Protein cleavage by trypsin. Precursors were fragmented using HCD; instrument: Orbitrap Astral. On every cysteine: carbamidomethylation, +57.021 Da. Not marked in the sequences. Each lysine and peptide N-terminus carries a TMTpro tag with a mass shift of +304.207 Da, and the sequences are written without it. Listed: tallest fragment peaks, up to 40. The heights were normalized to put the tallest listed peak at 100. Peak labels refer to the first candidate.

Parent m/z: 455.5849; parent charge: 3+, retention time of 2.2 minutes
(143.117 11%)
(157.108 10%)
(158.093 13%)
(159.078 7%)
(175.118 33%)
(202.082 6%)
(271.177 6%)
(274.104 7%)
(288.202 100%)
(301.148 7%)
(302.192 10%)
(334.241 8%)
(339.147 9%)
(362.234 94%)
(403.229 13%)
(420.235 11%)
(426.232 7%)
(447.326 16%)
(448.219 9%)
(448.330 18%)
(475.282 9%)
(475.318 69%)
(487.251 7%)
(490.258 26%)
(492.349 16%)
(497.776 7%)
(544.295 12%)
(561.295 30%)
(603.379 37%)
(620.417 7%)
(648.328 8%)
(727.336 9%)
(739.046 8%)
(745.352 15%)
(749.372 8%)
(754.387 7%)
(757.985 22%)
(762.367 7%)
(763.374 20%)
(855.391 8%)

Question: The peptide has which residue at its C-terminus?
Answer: That is arginine (R).

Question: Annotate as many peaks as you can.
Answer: 157.108 -> y1-H2O+, 158.093 -> y1-NH3+, 159.078 -> internal SA, 175.118 -> y1+, 202.082 -> internal NS, 271.177 -> y2-NH3+, 274.104 -> internal ASD, 288.202 -> y2+, 334.241 -> a1+, 362.234 -> b1+, 403.229 -> y3+, 447.326 -> a2+, 475.318 -> b2+, 490.258 -> y4+, 561.295 -> y5+, 603.379 -> b3+, 648.328 -> y6+, 745.352 -> y7-NH3+, 762.367 -> y7+

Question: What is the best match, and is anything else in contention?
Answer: GLQNSASDLR
Confidence in the match: 99%

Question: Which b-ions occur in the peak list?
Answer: b1, b2 and b3.

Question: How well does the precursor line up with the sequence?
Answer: The theoretical value, m/z 455.5866, yields a relative error of -3.8 ppm.

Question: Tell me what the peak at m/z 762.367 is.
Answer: The m/z 762.367 peak is y7+, meaning the last 7 residues (NSASDLR), charge 1+.

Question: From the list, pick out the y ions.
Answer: y1, y2, y3, y4, y5, y6 and y7.